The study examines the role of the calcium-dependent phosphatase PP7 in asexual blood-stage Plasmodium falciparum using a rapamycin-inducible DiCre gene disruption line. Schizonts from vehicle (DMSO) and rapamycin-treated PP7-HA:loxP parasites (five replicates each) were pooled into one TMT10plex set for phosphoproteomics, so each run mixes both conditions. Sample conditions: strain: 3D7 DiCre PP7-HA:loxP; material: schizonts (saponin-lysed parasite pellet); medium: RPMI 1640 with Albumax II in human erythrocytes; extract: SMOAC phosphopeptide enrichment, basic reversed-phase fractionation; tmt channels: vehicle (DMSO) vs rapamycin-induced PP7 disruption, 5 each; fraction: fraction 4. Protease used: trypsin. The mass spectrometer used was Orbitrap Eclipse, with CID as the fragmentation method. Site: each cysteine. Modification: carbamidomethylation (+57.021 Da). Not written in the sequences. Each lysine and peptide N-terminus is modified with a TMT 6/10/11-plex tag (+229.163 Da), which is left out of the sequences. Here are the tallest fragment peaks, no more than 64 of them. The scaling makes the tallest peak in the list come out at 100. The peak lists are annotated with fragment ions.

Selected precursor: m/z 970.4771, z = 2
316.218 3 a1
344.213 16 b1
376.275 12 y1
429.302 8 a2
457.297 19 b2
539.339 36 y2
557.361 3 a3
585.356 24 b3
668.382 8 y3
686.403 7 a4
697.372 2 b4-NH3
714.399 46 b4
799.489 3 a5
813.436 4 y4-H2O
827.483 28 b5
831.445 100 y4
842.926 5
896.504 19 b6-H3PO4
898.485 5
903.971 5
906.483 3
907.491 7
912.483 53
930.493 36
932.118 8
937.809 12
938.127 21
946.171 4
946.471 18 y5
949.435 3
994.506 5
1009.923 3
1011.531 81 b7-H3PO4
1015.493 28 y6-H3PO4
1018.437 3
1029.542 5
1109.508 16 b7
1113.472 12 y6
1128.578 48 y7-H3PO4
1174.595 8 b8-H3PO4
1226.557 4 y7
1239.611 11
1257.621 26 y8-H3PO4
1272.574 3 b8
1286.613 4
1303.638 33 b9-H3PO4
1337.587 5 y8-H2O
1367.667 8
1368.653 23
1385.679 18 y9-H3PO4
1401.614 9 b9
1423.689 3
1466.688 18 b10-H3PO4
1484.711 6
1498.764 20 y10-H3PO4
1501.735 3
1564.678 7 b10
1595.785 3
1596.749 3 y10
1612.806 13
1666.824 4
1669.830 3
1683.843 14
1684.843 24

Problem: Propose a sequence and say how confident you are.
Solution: NIQEIS[+79.9663]DYEYK
Confidence: 0.99
Other possibilities: -